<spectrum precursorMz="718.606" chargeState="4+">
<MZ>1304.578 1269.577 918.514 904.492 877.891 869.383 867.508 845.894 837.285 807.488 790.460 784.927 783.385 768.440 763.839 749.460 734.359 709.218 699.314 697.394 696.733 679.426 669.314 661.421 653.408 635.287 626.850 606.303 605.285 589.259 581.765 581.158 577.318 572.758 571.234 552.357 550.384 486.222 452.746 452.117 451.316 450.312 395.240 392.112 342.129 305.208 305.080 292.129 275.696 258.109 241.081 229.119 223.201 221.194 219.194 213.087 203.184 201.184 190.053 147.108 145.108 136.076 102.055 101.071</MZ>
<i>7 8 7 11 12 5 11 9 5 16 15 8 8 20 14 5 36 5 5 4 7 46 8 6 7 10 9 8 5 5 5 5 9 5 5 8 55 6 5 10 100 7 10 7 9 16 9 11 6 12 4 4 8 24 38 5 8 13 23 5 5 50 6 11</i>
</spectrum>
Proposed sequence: [+42.0106]-M[+15.9949]DM[+15.9949]EQQK[+304.2054]QELDFYQEVK[+304.2054] (99%)
Chemical formula: C110[13C]14H195N29[15N]2O42S2 | Calculated monoisotopic mass: 2870.3928 Da | Share of listed intensity explained: 58% | Source protein: AAA+ ATPase domain-containing protein (PTTT1_LOCUS53946, A0A8J9X8U7) | Measured neutral mass: 2870.395 Da
Ion assignments: 101.071 (Q immonium); 102.055 (E immonium); 136.076 (Y immonium); 190.053 (b1); 229.119 (internal LD); 241.081 (b2-CH4SO); 258.109 (internal EQ); 275.696 (y2^2); 292.129 (internal YQ); 305.080 (b2); 392.112 (internal DM[+15.9949]E); 395.240 (y4-H2O^2); 451.316 (y1); 452.117 (b3); 486.222 (internal QELD); 550.384 (y2); 581.158 (b4); 635.287 (b7^2); 661.421 (y3-H2O); 679.426 (y3); 699.314 (b8^2); 709.218 (b5); 763.839 (b9^2); 790.460 (y4-NH3); 807.488 (y4); 837.285 (b6); 869.383 (b11-NH3^2); 877.891 (b11^2); 1269.577 (b7)

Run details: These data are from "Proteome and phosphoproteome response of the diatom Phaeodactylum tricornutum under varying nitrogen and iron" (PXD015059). Derived from Phaeodactylum tricornutum. Recorded for this sample: material: cells. Enzymatic digestion was performed using trypsin. Analysis was carried out on LTQ Orbitrap Velos.